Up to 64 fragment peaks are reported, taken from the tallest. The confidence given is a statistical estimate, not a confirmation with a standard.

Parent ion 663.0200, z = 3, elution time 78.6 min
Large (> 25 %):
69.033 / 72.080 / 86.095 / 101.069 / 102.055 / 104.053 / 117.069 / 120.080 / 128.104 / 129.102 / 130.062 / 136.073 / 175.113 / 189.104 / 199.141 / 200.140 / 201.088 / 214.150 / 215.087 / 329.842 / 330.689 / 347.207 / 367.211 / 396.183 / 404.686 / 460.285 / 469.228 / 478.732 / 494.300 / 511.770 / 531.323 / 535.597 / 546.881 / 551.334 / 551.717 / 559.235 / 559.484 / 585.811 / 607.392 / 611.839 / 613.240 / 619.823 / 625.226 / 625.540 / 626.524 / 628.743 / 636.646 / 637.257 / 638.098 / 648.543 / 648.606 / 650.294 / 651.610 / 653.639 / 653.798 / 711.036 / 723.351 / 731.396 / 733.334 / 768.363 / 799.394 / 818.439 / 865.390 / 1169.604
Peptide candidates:
1. IGAPHSVVFGGFSAEALATR, 0.90
PTMs: none | Share of listed intensity explained: 27% | Cleavages seen: 7 of 19 | From protein: Acetate--CoA ligase (acs, I3R2Y1) | Residues whose order the peaks leave open: I1-G11, A18-R20
Peak identities: 72.080 = immonium V | 86.095 = immonium L/I | 102.055 = immonium E | 120.080 = immonium F | 330.689 = y6(2+) | 347.207 = y3 | 460.285 = y4 | 511.770 = b11(2+) | 531.323 = y5 | 619.823 = b13-H2O(2+) | 731.396 = y7 | 818.439 = y8 | 1169.604 = b12

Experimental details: organism=Haloferax mediterranei ATCC 33500. Protein cleavage by trypsin. Fragmented using CID.